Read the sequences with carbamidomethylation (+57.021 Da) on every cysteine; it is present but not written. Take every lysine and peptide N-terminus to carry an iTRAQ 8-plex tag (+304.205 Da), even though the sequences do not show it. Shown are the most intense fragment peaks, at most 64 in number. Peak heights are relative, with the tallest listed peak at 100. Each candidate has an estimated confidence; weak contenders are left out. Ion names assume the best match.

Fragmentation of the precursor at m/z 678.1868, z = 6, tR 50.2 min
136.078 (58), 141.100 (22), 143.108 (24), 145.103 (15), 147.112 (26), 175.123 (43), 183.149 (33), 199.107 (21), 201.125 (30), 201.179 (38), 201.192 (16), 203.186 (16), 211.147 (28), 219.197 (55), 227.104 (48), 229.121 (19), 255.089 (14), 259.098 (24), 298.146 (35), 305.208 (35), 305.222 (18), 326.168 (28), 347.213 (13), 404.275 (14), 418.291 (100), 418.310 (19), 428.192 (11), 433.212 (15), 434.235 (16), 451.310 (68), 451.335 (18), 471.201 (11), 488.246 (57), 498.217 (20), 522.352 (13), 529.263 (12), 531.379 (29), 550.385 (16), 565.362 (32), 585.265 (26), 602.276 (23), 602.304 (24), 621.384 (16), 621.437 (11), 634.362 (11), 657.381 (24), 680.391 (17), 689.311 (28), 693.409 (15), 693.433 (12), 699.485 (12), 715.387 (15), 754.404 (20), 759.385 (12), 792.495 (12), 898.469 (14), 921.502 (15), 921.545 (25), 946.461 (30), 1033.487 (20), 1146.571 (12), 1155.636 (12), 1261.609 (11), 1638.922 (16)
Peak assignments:
mz,ion
488.25,y4
715.39,y6
946.46,y9
1033.49,y10
1146.57,y11
1261.61,y12
418.29,b1
565.36,b2
680.39,b3
657.38,b7²⁺
1638.92,b10
585.27,y5-NH3
1155.64,b17-NH3²⁺
326.17,int(PID)
689.31,int(PEAYLD)
136.08,Imm-Y
Best candidate: IFN[Deamidated]GSGKPIDNGPPILPEAYLDISGSSINPSER
Confidence in the match: highly likely, 90%
Modifications: deamidation on N3
Formula: C167[13C]14H287N45[15N]2O58
Intensity explained: 32%
Bonds covered: 11 of 32
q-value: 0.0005
Observed mass: 4063.077 Da

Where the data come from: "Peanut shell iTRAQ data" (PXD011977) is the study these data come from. Source organism: Arachis hypogaea. The sample: run type: fraction series; material: shell; extract: high-pH reversed-phase peptide fraction; itraq channels: mixed treatment conditions. Protein digestion was performed with trypsin. Instrument of acquisition: TripleTOF 5600.